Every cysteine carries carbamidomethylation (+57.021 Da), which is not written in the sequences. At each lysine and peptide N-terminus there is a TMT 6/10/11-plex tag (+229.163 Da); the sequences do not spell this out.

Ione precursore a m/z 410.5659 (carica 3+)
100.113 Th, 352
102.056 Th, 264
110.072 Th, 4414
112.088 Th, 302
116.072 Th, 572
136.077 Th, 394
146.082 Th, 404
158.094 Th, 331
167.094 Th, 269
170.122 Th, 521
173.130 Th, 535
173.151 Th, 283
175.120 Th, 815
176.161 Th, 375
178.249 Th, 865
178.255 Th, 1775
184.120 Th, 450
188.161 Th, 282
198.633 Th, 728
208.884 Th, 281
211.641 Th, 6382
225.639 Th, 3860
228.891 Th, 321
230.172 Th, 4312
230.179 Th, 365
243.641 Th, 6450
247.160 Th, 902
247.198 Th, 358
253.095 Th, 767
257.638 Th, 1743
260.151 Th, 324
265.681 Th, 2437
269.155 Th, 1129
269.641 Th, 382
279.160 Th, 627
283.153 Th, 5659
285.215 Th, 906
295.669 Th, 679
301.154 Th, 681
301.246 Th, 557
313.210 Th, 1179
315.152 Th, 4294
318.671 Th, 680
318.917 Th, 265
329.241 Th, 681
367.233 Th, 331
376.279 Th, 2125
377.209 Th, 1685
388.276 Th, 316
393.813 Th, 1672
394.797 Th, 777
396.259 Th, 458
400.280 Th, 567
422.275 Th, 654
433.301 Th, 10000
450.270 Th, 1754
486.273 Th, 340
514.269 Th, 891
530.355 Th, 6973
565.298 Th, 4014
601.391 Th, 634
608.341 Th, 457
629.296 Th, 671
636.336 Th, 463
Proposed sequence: M[+15.9949]HDAPGK
ID confidence: almost certain
Error: +9.6 ppm
Explained intensity: 49%
Source protein: Polysaccharide deacetylase (Dhaf_4727, B8FYX0)
Protein positions: 312-318
Labelled peaks: 376.279: y1, 433.301: y2, 530.355: y3, 265.681: y3(2+), 601.391: y4, 377.209: b1, 514.269: b2, 257.638: b2(2+), 629.296: b3, 315.152: b3(2+), 450.270: b2-64, 565.298: b3-64, 636.336: b4-64, 486.273: a2, 110.072: imm(H), 230.172: whole tag

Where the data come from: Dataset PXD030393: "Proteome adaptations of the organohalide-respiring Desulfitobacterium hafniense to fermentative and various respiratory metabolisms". Species of origin: Desulfitobacterium hafniense DCB-2. Experimental condition: strain: DCB-2; material: cells; extract: OFF-Gel peptide fraction; fraction: 09. Digestion of the proteins employed trypsin. Peptides were fragmented with HCD and the spectra were recorded on Orbitrap Fusion Lumos.